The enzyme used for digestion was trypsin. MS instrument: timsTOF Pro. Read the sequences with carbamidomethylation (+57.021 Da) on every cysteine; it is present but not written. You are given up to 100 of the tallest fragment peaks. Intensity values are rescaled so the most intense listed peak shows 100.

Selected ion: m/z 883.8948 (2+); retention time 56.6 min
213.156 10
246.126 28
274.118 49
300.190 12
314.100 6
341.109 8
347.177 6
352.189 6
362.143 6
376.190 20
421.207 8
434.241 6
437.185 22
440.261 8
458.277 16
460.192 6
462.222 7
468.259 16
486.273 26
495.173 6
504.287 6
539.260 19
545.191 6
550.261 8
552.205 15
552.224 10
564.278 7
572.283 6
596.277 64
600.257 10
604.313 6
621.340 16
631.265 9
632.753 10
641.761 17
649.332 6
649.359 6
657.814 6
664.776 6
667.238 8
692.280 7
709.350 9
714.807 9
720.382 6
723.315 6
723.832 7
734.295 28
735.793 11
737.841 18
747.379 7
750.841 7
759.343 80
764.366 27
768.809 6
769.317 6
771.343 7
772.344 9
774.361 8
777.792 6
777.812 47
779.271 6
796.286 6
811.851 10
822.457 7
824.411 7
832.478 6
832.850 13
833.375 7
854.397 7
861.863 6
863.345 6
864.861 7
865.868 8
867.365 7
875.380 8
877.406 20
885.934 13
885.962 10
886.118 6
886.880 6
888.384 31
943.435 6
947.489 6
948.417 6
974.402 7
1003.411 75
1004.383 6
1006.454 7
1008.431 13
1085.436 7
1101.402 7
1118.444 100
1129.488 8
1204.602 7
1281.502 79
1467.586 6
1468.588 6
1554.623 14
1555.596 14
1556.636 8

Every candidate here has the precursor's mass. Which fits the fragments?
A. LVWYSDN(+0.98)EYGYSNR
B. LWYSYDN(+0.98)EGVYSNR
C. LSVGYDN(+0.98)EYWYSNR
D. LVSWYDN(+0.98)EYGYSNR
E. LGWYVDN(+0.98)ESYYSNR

D fits best.

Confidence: confident, 99%
Peaks accounted for: 213.156 -> b2, 246.126 -> internal SW-CO, 274.118 -> internal SW, 300.190 -> b3, 376.190 -> y3, 437.185 -> internal SWY, 458.277 -> a4, 468.259 -> b4-H2O, 486.273 -> b4, 539.260 -> y4, 552.205 -> internal SWYD, 596.277 -> y5, 621.340 -> a5, 632.753 -> y10-NH3²⁺, 649.332 -> b5, 734.295 -> y11²⁺, 759.343 -> y6, 764.366 -> b6, 768.809 -> y12-H2O²⁺, 769.317 -> y12-H2O²⁺ iso1, 777.812 -> y12²⁺, 875.380 -> prec-NH3²⁺, 888.384 -> y7, 1003.411 -> y8, 1008.431 -> b8, 1101.402 -> y9-NH3, 1118.444 -> y9, 1281.502 -> y10, 1467.586 -> y11, 1468.588 -> y11 iso1, 1554.623 -> y12